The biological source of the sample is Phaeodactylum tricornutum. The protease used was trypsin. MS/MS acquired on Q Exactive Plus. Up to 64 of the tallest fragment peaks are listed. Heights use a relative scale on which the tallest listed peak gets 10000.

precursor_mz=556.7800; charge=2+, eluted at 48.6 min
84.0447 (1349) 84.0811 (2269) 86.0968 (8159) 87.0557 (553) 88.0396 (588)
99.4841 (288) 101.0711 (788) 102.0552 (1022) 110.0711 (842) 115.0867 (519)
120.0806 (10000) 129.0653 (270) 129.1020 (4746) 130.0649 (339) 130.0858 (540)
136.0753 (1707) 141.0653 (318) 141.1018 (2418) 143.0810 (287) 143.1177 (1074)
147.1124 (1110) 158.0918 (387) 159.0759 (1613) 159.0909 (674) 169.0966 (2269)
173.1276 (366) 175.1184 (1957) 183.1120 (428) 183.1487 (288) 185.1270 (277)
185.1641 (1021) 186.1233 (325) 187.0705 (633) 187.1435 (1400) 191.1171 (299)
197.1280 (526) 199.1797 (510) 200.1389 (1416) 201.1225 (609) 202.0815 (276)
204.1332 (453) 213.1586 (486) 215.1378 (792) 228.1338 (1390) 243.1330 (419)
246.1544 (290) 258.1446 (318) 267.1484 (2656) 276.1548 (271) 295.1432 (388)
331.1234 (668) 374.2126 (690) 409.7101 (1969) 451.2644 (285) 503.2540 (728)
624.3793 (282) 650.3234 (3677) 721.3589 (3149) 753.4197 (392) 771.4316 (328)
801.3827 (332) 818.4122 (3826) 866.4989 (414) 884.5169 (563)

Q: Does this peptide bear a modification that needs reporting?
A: No, nothing to report.

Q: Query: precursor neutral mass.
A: 1111.545 Da, calculated as (m/z − 1.00728) × 2.

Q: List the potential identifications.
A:
1. FFPAFEQAR	confident, 99%

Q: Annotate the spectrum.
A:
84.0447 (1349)[imm(E-H2O)] 84.0811 (2269)[?] 86.0968 (8159)[?] 87.0557 (553)[?] 88.0396 (588)[?]
99.4841 (288)[?] 101.0711 (788)[imm(Q)] 102.0552 (1022)[imm(E)] 110.0711 (842)[?] 115.0867 (519)[?]
120.0806 (10000)[imm(F)] 129.0653 (270)[?] 129.1020 (4746)[?] 130.0649 (339)[?] 130.0858 (540)[?]
136.0753 (1707)[?] 141.0653 (318)[?] 141.1018 (2418)[?] 143.0810 (287)[?] 143.1177 (1074)[?]
147.1124 (1110)[?] 158.0918 (387)[y_1-NH3] 159.0759 (1613)[?] 159.0909 (674)[?] 169.0966 (2269)[?]
173.1276 (366)[?] 175.1184 (1957)[y_1] 183.1120 (428)[?] 183.1487 (288)[?] 185.1270 (277)[?]
185.1641 (1021)[?] 186.1233 (325)[?] 187.0705 (633)[?] 187.1435 (1400)[?] 191.1171 (299)[?]
197.1280 (526)[?] 199.1797 (510)[?] 200.1389 (1416)[?] 201.1225 (609)[?] 202.0815 (276)[?]
204.1332 (453)[?] 213.1586 (486)[?] 215.1378 (792)[?] 228.1338 (1390)[?] 243.1330 (419)[?]
246.1544 (290)[y_2] 258.1446 (318)[?] 267.1484 (2656)[a_2] 276.1548 (271)[?] 295.1432 (388)[b_2]
331.1234 (668)[?] 374.2126 (690)[y_3] 409.7101 (1969)[y_7 2+] 451.2644 (285)[?] 503.2540 (728)[y_4]
624.3793 (282)[?] 650.3234 (3677)[y_5] 721.3589 (3149)[y_6] 753.4197 (392)[?] 771.4316 (328)[?]
801.3827 (332)[y_7-NH3] 818.4122 (3826)[y_7] 866.4989 (414)[?] 884.5169 (563)[?]

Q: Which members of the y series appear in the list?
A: y1, y2, y3, y4, y5, y6 and y7.

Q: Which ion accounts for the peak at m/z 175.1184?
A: m/z 175.1184, ion y_1, the last residue (R), charge 1+.